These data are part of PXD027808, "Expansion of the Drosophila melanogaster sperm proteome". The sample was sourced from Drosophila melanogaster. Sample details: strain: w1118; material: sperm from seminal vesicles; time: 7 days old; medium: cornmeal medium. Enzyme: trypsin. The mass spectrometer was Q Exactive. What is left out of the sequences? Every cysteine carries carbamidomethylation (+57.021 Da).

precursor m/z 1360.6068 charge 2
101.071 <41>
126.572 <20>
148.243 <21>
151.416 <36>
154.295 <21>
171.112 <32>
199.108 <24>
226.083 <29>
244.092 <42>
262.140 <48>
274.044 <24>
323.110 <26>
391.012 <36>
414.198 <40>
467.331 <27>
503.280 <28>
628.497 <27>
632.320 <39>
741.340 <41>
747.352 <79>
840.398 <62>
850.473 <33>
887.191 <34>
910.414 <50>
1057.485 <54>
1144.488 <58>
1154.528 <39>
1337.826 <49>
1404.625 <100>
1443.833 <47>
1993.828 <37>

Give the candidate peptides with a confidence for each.
VAQDPTEVTNM[Oxidation]NPYSFYDELQDK, probability 0.99

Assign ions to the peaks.
m/z 101.071: Q immonium
m/z 171.112: b2
m/z 199.108: int. PT
m/z 244.092: int. QD
m/z 262.140: y2
m/z 414.198: b4
m/z 503.280: y4
m/z 632.320: y5
m/z 741.340: b7
m/z 747.352: y6
m/z 910.414: y7
m/z 1057.485: y8
m/z 1404.625: y11

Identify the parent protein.
Male fertility factor kl5 (kl-5, Q5LJN5), residues 1026 to 1048.

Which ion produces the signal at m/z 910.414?
m/z 910.414 is due to y7, that is, the last 7 residues (YDELQDK), charge 1+.

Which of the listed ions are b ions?
b2, b4 and b7.